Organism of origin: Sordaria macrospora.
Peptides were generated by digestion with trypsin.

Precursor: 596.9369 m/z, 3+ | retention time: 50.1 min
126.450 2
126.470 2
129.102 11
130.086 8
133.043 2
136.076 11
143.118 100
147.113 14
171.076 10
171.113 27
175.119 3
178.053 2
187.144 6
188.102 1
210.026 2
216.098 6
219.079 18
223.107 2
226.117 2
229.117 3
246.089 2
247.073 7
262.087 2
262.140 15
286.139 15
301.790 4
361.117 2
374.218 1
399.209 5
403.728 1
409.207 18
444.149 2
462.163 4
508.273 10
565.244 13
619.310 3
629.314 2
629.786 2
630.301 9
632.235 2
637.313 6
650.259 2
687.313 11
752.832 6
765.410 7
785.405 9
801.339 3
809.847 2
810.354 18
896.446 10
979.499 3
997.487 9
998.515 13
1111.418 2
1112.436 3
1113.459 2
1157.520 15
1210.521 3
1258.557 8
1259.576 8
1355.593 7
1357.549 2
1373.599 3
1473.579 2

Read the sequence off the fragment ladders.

Neutral precursor mass: 1787.789 Da, from m/z 596.9369 at charge 3+.

Beginning at water plus a proton (19.018), read the y ions from the C-terminus:
y1 147.113: +128.095 = K
y2 262.140: +115.027 = D
y3 409.207: +147.067 = F
y4 508.273: +99.066 = V
y5 637.313: +129.040 = E
y6 765.410: +128.097 = K
y7 896.446: +131.036 = M
y8 997.487: +101.041 = T
y9 1157.520: +160.033 = C(+57.02)
y10 1258.557: +101.037 = T
MH+ - last y ion: 530.24 = a stretch of undetermined residues

Beginning at a proton (1.007), read the b ions from the N-terminus:
b2 171.113: +170.106 = possibly A + V, or G + L/I
b3 286.139: +115.026 = D

Between the cleavages of b 286.139 and y 1258.557, by the precursor mass: 245.11 = a stretch of undetermined residues

Sequence with mass gaps: [170.106 Da]D[245.11 Da]TC[Carbamidomethyl]TMKEVFDK.

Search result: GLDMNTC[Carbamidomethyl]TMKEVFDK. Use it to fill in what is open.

170.106: GL, 170.106 by calculation
245.11: MN, 245.083 by calculation
The whole peptide comes to 1787.789 Da, against 1787.789 measured.

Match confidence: 99%
Assignments: 129.102: y1-H2O+; 130.086: y1-NH3+; 133.043: immonium C(cam); 143.118: a2+; 147.113: y1+; 171.113: b2+; 188.102: int NT-CO; 216.098: int NT; 219.079: int DM-CO; 229.117: int LD; 246.089: int MN; 247.073: int DM; 262.140: y2+; 286.139: b3+; 361.117: int DMN; 409.207: y3+; 462.163: int DMNT; 508.273: y4+; 619.310: y5-H2O+; 629.786: y10++; 637.313: y5+; 765.410: y6+; 801.339: y13-NH3++; 809.847: y13++; 896.446: y7+; 979.499: y8-H2O+; 997.487: y8+; 1157.520: y9+; 1258.557: y10+; 1355.593: y11-NH3+